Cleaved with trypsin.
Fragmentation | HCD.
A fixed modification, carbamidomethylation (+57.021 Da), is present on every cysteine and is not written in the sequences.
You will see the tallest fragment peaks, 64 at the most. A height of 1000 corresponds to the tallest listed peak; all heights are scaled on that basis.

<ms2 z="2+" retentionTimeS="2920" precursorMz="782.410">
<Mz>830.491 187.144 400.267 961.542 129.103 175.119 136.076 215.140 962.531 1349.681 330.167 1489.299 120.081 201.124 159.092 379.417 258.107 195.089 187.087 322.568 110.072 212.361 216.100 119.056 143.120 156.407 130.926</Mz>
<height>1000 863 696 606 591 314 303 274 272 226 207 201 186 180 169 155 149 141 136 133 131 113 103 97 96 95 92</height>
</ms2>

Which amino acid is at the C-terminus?
Arginine, written R.

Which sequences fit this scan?
TIDSWMSIMVPKR
Estimated confidence: 0.90

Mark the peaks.
y1 (175.12) | y3 (400.27) | y7 (830.49) | y8 (961.54) | y11 (1349.68) | b2 (215.14) | b3 (330.17) | a2 (187.14) | int(SI) (201.12) | Imm-W (159.09)

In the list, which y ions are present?
y1, y3, y7, y8 and y11.

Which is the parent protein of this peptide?
Glia-derived nexin (SERPINE2, P07093), residues 276 to 288.

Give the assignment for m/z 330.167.
m/z 330.167 corresponds to b3, i.e. the first 3 residues (TID), charge 1+.